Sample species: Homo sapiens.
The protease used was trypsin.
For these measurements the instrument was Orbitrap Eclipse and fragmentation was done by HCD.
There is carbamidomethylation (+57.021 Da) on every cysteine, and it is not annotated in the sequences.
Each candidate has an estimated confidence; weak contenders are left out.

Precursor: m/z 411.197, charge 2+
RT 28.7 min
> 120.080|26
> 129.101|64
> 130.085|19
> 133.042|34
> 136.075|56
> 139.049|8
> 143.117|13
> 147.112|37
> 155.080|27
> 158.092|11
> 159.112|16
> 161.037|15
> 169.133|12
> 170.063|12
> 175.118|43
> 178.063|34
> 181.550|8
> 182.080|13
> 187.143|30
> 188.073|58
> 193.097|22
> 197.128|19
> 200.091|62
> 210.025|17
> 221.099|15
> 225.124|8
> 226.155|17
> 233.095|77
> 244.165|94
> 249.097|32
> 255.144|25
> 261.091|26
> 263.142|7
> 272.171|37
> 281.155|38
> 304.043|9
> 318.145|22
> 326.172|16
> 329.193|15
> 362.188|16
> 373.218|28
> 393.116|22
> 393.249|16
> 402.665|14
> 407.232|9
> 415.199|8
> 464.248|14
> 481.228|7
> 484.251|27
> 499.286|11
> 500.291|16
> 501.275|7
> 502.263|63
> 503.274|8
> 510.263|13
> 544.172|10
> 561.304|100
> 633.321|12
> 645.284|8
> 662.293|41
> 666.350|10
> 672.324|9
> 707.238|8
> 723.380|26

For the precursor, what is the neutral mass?
Subtract 1.00728 from the m/z and multiply the result by 2: 820.379 Da.

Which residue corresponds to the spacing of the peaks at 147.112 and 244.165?
Observed 97.053, residue mass 97.053, matched to proline (P).

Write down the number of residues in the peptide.
7 residues.

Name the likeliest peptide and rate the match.
MEPGYPK (very high)

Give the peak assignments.
561.304 -> y5 | 244.165 -> y2 | 233.095 -> a2 | 129.101 -> y1-H2O | 136.075 -> Y immonium | 281.155 -> y5++ | 147.112 -> y1 | 261.091 -> b2 | 318.145 -> int(PGY) | 130.085 -> y1-NH3 | 226.155 -> y2-H2O | 464.248 -> y4 | 407.232 -> y3 | 672.324 -> y6-H2O | 415.199 -> int(PGYP)

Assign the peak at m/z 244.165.
The m/z 244.165 peak is y2, meaning the last 2 residues (PK), charge 1+.

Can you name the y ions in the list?
y1, y2, y3, y4 and y5.

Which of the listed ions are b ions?
b2.

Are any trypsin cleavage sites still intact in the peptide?
None were missed.